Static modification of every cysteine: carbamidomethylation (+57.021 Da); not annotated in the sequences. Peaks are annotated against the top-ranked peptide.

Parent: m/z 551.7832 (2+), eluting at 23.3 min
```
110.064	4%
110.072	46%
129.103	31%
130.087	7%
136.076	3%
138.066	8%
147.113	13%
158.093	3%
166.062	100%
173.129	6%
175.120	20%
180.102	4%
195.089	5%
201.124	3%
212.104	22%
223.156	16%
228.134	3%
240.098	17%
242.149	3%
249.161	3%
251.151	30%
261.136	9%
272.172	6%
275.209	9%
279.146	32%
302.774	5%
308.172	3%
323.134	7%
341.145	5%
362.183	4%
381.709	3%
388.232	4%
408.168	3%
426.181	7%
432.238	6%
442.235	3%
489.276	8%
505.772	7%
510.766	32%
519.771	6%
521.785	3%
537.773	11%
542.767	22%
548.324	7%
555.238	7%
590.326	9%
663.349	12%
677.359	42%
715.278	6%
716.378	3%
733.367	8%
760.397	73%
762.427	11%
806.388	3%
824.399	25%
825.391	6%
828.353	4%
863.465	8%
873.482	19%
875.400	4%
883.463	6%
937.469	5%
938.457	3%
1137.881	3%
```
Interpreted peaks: 129.103 -> y1-H2O; 130.087 -> y1-NH3; 147.113 -> y1; 212.104 -> a2; 240.098 -> b2; 275.209 -> y2; 323.134 -> b3-H2O; 341.145 -> b3; 381.709 -> y6^2+; 432.238 -> y7^2+; 548.324 -> y4; 555.238 -> b5; 663.349 -> y5; 715.278 -> b6; 762.427 -> y6; 828.353 -> b7; 863.465 -> y7
Proposed peptide: QE(-h2o)TVDCLKK
Conf.: very likely
Explained intensity: 22%; Precursor neutral mass: 1101.552 Da; Stretches of unproven order: Q1-E2

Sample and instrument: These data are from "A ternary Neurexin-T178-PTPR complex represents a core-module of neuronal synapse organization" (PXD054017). Species in the dataset: Mus musculus and Rattus norvegicus. The proteins were cleaved with trypsin. Fragmentation by HCD.